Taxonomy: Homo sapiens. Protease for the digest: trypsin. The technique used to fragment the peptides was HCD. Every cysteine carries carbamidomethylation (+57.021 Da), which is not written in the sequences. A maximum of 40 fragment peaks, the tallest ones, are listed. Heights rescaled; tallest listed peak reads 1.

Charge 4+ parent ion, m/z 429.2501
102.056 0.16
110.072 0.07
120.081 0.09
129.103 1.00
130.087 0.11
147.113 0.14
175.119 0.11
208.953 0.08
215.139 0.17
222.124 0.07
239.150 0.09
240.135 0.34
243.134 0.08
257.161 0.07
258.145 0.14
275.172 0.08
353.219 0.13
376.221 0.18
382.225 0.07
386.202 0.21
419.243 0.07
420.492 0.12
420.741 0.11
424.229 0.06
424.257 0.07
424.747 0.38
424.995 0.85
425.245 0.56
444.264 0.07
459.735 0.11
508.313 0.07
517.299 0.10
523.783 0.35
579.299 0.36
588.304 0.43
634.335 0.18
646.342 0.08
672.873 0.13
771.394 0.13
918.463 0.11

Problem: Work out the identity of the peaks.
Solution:
| m/z | ion |
|---|---|
| 147.113 | y1 +K |
| 275.172 | y2 +Q |
| 517.299 | y4 +LE |
| 646.342 | y5 +E |
| 444.264 | y7^2 +IK |
| 508.313 | y8^2 +K |
| 382.225 | y9^3 +E |
| 672.873 | y11^2 +AE |
| 257.161 | b2 +QK |
| 129.103 | y1-H2O |
| 130.087 | y1-NH3 |
| 258.145 | y2-NH3 |
| 386.202 | y3-H2O |
| 239.150 | b2-H2O |
| 240.135 | b2-NH3 |
| 353.219 | b3-NH3 |
| 424.257 | b4-NH3 |
| 424.747 | prec-H2O^4 |
| 424.995 | prec-NH3^4 |
| 215.139 | int. EL-CO |
| 243.134 | int. EL |
| 102.056 | immonium E |
| 425.245 | prec-NH3^4 M+1 |

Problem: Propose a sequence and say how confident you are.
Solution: QKIAEEKIKELEQK
Posterior probability: 99%

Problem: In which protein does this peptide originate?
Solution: Prefoldin subunit 1 (PFDN1, O60925), residues 84 to 97.

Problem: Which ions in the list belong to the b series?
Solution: b2.